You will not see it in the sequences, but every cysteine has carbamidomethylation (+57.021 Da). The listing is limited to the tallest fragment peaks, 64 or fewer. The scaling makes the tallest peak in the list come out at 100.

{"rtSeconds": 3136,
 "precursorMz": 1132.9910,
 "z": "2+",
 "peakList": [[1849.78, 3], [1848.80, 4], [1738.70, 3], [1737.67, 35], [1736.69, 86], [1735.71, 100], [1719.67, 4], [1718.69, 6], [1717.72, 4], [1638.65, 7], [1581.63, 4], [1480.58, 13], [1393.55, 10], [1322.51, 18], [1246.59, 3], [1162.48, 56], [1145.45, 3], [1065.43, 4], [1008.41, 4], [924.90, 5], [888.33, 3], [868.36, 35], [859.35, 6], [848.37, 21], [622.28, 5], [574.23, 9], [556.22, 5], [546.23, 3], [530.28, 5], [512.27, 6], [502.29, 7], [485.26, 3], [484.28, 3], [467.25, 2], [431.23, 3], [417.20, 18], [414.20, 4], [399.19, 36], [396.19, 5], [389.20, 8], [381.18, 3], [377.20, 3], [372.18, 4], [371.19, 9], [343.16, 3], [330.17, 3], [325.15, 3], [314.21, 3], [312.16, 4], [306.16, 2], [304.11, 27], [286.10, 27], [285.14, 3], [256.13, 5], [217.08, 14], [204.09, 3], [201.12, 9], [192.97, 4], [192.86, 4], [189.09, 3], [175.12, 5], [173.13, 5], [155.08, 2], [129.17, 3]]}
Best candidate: SESLLPGTSACPGCPENMAMR
Estimated probability: 0.99
Next best: none in contention
Molecular formula: C90H149N27O33S4 | Calculated monoisotopic mass: 2263.9694 Da | Precursor error: -0.9 ppm | Share of listed intensity explained: 72% | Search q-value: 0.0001 | Measured neutral mass: 2263.967 Da | Order not fixed by the main ion series: S1-E2, P15-E16, N17-M18
Ions assigned:
- 155.08: internal PG
- 173.13: internal SL-CO
- 175.12: y_1+
- 189.09: a_2+
- 201.12: internal SL
- 217.08: b_2+
- 256.13: internal PGT
- 286.10: b_3-H2O+
- 304.11: b_3+
- 306.16: y_2+
- 312.16: internal ESL-H2O
- 314.21: internal SLL
- 330.17: internal ESL
- 343.16: internal PGTS
- 377.20: y_3+
- 389.20: a_4+
- 399.19: b_4-H2O+
- 414.20: internal PGTSA
- 417.20: b_4+
- 502.29: a_5+
- 512.27: b_5-H2O+
- 530.28: b_5+
- 574.23: internal PGTSAC
- 622.28: y_5+
- 848.37: y_7+
- 859.35: y_16-H2O++
- 868.36: y_16++
- 924.90: y_17++
- 1008.41: y_8+
- 1065.43: y_9+
- 1145.45: y_10-NH3+
- 1162.48: y_10+
- 1322.51: y_11+
- 1393.55: y_12+
- 1480.58: y_13+
- 1581.63: y_14+
- 1638.65: y_15+
- 1718.69: y_16-NH3+
- 1735.71: y_16+
- 1848.80: y_17+

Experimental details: Experimental condition: organism: Metallosphaera javensis; material: whole cells; treatment: none (host monoculture). The peptides result from digestion with trypsin. Recorded with HCD fragmentation (instrument: Orbitrap Exploris 480).